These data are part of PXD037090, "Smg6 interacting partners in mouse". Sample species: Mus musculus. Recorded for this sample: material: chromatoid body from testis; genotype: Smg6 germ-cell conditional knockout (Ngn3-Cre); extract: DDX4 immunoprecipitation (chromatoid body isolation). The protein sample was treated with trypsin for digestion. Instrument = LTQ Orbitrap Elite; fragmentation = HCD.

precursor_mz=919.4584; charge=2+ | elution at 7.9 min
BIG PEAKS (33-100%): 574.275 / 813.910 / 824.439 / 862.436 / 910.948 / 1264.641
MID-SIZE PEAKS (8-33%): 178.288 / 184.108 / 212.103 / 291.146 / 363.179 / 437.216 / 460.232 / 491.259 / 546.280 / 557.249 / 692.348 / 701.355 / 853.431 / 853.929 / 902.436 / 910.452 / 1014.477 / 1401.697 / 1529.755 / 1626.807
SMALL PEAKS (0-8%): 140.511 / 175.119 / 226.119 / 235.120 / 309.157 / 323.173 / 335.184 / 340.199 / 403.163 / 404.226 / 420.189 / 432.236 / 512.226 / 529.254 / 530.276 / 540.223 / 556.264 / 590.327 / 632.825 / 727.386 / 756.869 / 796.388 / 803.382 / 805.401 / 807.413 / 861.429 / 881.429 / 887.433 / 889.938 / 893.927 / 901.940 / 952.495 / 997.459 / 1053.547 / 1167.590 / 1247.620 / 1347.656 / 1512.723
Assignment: NPPQHPNTQPHVSTQR
Chance of being right: 0.99
Mods: none
Elemental formula: C77H120N28O25
Calculated mass: 1836.8979 Da
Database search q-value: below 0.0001
Protein match: Polyadenylate-binding protein (Pabpc6, Q9D4E6)
Position in protein: 526-541
Peak labels:
175.119: y1+
184.108: a2+
212.103: b2+
226.119: internal PQ
235.120: internal HP
291.146: b3-H2O+
309.157: b3+
323.173: internal PPQ
363.179: internal PQH
404.226: y3+
420.189: b4-NH3+
437.216: b4+
460.232: internal PPQH
491.259: y4+
546.280: a5+
556.264: b10++
557.249: b5-NH3+
574.275: b5+
590.327: y5+
632.825: y11++
692.348: y12-H2O++
701.355: y12++
727.386: y6+
756.869: y13-NH3++
805.401: y14-NH3++
807.413: y7-NH3+
813.910: y14++
824.439: y7+
853.431: y15-H2O++
853.929: y15-NH3++
862.436: y15++
910.452: p-H2O++
910.948: p-NH3++
952.495: y8+
997.459: b9-NH3+
1014.477: b9+
1053.547: y9+
1167.590: y10+
1247.620: y11-NH3+
1264.641: y11+
1347.656: b12+
1401.697: y12+
1512.723: y13-NH3+
1529.755: y13+
1626.807: y14+